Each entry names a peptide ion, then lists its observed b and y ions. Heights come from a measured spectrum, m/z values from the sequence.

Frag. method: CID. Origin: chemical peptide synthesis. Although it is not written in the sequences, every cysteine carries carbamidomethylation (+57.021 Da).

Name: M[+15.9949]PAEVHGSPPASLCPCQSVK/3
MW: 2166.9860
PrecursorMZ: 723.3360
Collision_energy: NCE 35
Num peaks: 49
245.095 2 b2
246.181 1 y2
311.155 1 y5++
316.133 3 b3
333.213 3 y3
341.155 2 b6++
359.681 6 y6++
413.182 5 b8++
439.697 16 y7++
445.175 4 b4
461.272 10 y4
461.708 10 b9++
496.239 7 y8++
510.234 3 b10++
539.755 7 y9++
544.244 7 b5
545.753 10 b11++
575.273 4 y10++
589.269 20 b12++
621.302 7 y5
623.800 4 y11++
645.811 32 b13++
672.326 100 y12++
681.302 9 b6
718.355 34 y6
738.324 2 b7
744.353 2 y14++
774.353 3 b15++
825.356 40 b8
854.368 3 b16++
862.416 8 y16++
878.386 57 y7
918.397 4 b17++
922.409 1 b9
926.938 5 y17++
961.913 9 b18++
991.470 11 y8
1011.448 16 b19++
1019.461 1 b10
1078.502 9 y9
1090.499 7 b11
1149.539 6 y10
1177.531 7 b12
1246.592 5 y11
1290.615 5 b13
1343.645 1 y12
1450.645 4 b14
1487.698 1 y14
1624.757 1 y15

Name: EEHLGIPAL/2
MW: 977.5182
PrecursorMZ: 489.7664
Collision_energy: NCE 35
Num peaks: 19
132.102 1 y1
203.139 4 y2
259.092 1 b2
300.192 100 y3
340.174 1 b6++
360.724 1 y7++
388.701 7 b7++
396.151 1 b3
413.276 1 y4
424.219 27 b8++
470.297 1 y5
509.235 1 b4
566.257 1 b5
583.381 1 y6
679.341 82 b6
720.440 1 y7
776.394 2 b7
847.431 15 b8
849.483 1 y8

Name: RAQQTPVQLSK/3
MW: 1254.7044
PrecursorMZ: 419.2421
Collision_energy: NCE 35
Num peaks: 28
147.113 2 y1
174.118 1 y3++
178.606 1 b3++
234.145 3 y2
238.147 1 y4++
242.635 8 b4++
293.159 92 b5++
336.208 52 y6++
341.685 2 b6++
347.229 2 y3
356.204 6 b3
386.732 3 y7++
391.219 5 b7++
450.761 1 y8++
455.249 1 b8++
475.287 5 y4
484.263 21 b4
511.791 4 b9++
514.790 9 y9++
550.309 1 y10++
555.307 4 b10++
574.356 6 y5
585.310 19 b5
671.409 100 y6
682.363 1 b6
772.456 3 y7
781.432 1 b7
900.515 1 y8

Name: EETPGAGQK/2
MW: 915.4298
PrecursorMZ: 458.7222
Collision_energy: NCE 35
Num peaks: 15
147.113 5 y1
202.119 1 y4++
259.092 12 b2
275.171 6 y2
279.156 31 y6++
329.680 30 y7++
332.193 24 y3
360.140 5 b3
394.201 6 y8++
403.230 7 y4
557.304 100 y6
585.251 6 b6
658.352 12 y7
770.332 3 b8
787.394 1 y8

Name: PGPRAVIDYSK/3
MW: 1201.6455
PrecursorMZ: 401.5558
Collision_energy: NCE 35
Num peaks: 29
147.113 12 y1
155.081 8 b2
199.108 3 y3++
204.621 1 b4++
234.145 10 y2
240.140 2 b5++
252.134 1 b3
256.621 1 y4++
289.674 24 b6++
313.163 6 y5++
346.216 9 b7++
397.208 11 y3
398.216 1 y7++
403.730 1 b8++
408.235 1 b4
476.267 1 y8++
479.272 3 b5
485.261 9 b9++
512.235 20 y4
524.793 54 y9++
528.777 4 b10++
553.304 100 y10++
578.341 21 b6
625.319 14 y5
691.425 3 b7
724.388 1 y6
795.425 1 y7
806.452 6 b8
969.515 1 b9

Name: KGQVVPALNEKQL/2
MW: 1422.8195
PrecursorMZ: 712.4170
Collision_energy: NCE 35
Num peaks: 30
260.160 7 y2
314.182 2 b3
340.708 1 b7++
388.255 7 y3
397.250 1 b8++
413.251 9 b4
454.272 1 b9++
456.761 1 y8++
506.295 1 y9++
512.319 79 b5
517.298 4 y4
518.793 2 b10++
582.840 5 b11++
609.372 2 b6
619.859 1 y11++
631.341 11 y5
646.870 85 b12++
648.370 10 y12++
680.409 18 b7
744.425 6 y6
793.493 22 b8
815.462 2 y7
907.536 11 b9
912.515 100 y8
1011.583 17 y9
1036.579 31 b10
1110.652 3 y10
1164.674 58 b11
1238.710 2 y11
1295.732 9 y12

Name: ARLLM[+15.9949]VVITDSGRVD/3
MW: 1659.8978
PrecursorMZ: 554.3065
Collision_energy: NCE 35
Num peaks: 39
171.118 1 b3++
195.111 1 y3++
228.146 1 b2
233.113 8 y2
267.138 1 y5++
301.178 2 b5++
324.651 1 y6++
341.230 1 b3
350.712 16 b6++
375.175 17 y7++
389.214 5 y3
400.247 83 b7++
431.717 25 y8++
446.236 41 y4
454.314 3 b4
456.789 90 b8++
481.251 4 y9++
507.312 53 b9++
533.268 48 y5
564.826 19 b10++
601.349 6 b5
604.303 1 y11++
608.342 47 b11++
636.853 7 b12++
648.295 50 y6
700.417 27 b6
714.903 65 b13++
717.387 2 y13++
749.342 53 y7
764.437 100 b14++
795.438 1 y14++
799.486 40 b7
862.427 39 y8
912.570 16 b8
961.495 1 y9
1013.618 1 b9
1060.563 1 y10
1128.645 1 b10
1215.677 1 b11

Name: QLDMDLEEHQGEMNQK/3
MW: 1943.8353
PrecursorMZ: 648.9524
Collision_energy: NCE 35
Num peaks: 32
195.111 1 y3++
242.150 4 b2
275.171 2 y2
325.152 1 y5++
357.177 3 b3
389.214 6 y3
417.692 2 y7++
486.222 22 y8++
488.217 2 b4
520.255 12 y4
550.743 28 y9++
556.240 7 b9++
603.244 6 b5
615.264 56 y10++
620.269 10 b10++
649.297 1 y5
671.806 81 y11++
706.319 23 y6
713.301 2 b12++
729.320 100 y12++
794.840 31 y13++
834.377 9 y7
835.843 5 b14++
845.371 3 b7
852.354 83 y14++
899.872 3 b15++
908.896 3 y15++
971.436 3 y8
974.414 1 b8
1100.479 1 y9
1111.472 1 b9
1556.636 1 b13

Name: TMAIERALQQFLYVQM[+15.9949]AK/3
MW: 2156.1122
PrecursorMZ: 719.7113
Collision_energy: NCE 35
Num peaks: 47
218.150 1 y2
233.095 2 b2
247.126 1 y4++
296.660 1 y5++
304.133 2 b3
365.185 8 y3
378.191 2 y6++
387.202 1 b7++
417.217 1 b4
434.733 3 y7++
443.744 1 b8++
493.244 16 y4
507.774 4 b9++
508.268 4 y8++
546.259 1 b5
571.803 23 b10++
572.297 20 y9++
592.312 33 y5
636.326 9 y10++
645.337 52 b11++
692.868 14 y11++
701.879 94 b12++
702.360 94 b6
728.387 1 y12++
755.376 100 y6
773.397 2 b7
783.411 46 b13++
806.437 2 y13++
832.945 19 b14++
868.460 28 y7
870.959 7 y14++
886.482 8 b8
896.974 5 b15++
927.501 5 y15++
963.019 30 y16++
1014.540 6 b9
1015.528 9 y8
1028.540 1 y17++
1142.599 4 b10
1143.587 5 y9
1271.645 1 y10
1289.667 3 b11
1384.729 1 y11
1402.751 2 b12
1565.814 1 b13
1611.868 1 y13
1664.883 1 b14

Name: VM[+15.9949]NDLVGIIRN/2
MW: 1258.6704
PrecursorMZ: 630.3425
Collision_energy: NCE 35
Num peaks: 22
247.111 7 b2
289.162 16 y2
361.154 3 b3
402.246 68 y3
450.269 1 y8++
476.181 13 b4
507.291 13 y9++
515.330 10 y4
564.316 35 b10++
572.352 100 y5
580.808 6 y10++
589.265 19 b5
671.420 58 y6
688.333 29 b6
745.355 5 b7
784.504 15 y7
858.439 37 b8
899.531 7 y8
971.523 14 b9
1013.574 45 y9
1127.624 1 b10
1160.609 1 y10

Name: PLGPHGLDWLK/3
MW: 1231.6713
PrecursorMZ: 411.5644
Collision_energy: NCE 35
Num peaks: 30
147.113 8 y1
211.144 11 b2
223.642 1 y3++
251.642 35 b5++
260.197 2 y2
268.166 2 b3
280.153 12 b6++
281.155 1 y4++
336.695 4 b7++
337.697 1 y5++
365.218 5 b4
366.208 2 y6++
394.208 28 b8++
434.737 29 y7++
446.276 23 y3
483.264 6 y8++
487.248 14 b9++
502.277 6 b5
511.775 69 y9++
543.790 6 b10++
559.299 3 b6
561.303 11 y4
568.317 100 y10++
672.383 1 b7
674.387 6 y5
731.409 35 y6
787.410 4 b8
868.468 2 y7
965.520 1 y8
973.489 6 b9